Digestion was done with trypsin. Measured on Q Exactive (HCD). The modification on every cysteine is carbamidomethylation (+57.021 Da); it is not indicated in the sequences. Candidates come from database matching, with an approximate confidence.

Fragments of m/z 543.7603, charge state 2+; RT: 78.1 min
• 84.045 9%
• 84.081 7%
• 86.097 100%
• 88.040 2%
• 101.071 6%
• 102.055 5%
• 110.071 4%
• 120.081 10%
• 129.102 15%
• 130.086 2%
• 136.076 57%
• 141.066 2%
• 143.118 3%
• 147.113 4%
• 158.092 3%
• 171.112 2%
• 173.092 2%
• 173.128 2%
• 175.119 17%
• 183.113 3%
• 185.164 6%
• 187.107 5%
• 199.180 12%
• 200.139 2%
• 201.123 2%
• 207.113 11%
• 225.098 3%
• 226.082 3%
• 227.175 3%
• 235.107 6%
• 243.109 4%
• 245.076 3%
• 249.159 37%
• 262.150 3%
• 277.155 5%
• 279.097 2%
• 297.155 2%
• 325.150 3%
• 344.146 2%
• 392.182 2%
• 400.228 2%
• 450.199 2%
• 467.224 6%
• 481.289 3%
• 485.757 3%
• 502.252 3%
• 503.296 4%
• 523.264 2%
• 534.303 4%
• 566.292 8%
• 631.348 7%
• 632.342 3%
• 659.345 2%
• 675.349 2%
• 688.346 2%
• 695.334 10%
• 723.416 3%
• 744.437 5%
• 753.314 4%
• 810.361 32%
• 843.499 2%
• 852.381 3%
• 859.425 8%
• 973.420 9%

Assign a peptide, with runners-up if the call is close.
IYDEVYER [99%]

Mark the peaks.
84.045 → imm E-H2O
86.097 → imm L/I
88.040 → imm D
102.055 → imm E
136.076 → imm Y
158.092 → y1-NH3+
175.119 → y1+
245.076 → internal-DE
249.159 → a2+
277.155 → b2+
279.097 → internal-YD
344.146 → internal-DEV
392.182 → b3+
450.199 → y3-NH3+
467.224 → y3+
566.292 → y4+
695.334 → y5+
810.361 → y6+
973.420 → y7+